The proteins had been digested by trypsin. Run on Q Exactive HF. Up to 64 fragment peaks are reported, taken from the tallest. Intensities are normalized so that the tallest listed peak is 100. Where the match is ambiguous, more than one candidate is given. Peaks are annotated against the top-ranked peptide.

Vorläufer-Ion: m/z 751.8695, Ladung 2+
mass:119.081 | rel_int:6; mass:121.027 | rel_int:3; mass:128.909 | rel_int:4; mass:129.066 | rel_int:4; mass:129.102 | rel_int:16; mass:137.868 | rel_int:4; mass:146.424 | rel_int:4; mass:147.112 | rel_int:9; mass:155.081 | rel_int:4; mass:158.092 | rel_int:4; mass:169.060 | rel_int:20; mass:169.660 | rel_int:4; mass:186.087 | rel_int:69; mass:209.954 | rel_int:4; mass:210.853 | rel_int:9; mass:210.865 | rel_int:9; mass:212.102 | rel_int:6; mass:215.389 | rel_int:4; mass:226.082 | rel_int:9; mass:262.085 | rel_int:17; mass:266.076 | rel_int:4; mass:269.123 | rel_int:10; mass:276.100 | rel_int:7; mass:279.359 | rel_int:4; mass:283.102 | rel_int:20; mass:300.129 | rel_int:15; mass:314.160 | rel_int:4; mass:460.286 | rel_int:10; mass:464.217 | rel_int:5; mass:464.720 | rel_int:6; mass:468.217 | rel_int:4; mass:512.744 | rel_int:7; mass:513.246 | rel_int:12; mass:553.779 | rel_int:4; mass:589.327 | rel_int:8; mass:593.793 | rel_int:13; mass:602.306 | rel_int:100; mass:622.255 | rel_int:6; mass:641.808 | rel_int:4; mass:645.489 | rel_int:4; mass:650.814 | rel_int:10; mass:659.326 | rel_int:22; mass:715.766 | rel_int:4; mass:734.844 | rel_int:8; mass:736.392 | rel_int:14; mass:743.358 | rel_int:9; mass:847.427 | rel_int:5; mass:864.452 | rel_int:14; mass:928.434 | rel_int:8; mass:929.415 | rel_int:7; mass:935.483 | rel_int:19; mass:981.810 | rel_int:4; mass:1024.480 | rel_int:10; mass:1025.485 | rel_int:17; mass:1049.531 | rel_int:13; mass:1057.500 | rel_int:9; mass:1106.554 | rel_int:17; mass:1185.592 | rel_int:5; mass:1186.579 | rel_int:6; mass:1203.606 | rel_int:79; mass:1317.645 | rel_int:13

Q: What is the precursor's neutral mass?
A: A neutral mass of 1501.724 Da follows from (m/z − 1.00728) × 2.

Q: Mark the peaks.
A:
* 147.112 = y_1 +K
* 460.286 = y_4 +ANK
* 589.327 = y_5 +E
* 736.392 = y_6 +F
* 864.452 = y_7 +Q
* 935.483 = y_8 +A
* 1049.531 = y_9 +N
* 1106.554 = y_10 +G
* 553.779 = y_10^2
* 1203.606 = y_11 +P
* 602.306 = y_11^2
* 1317.645 = y_12 +N
* 659.326 = y_12^2
* 186.087 = b_2 +GQ
* 300.129 = b_3 +N
* 129.102 = y_1-18
* 847.427 = y_7-17
* 1185.592 = y_11-18
* 1186.579 = y_11-17
* 593.793 = y_11-17^2
* 650.814 = y_12-17^2
* 169.060 = b_2-17
* 283.102 = b_3-17
* 622.255 = b_7-17
* 158.092 = a_2
* 743.358 = precursor-17^2
* 155.081 = int PG
* 212.102 = int NP
* 269.123 = int NPG
* 468.217 = int PGNAQ

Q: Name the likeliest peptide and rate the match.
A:
- GQNPGNAQFEANKK | near certain, 99%

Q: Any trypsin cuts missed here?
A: Yes: after K13 (1 in all).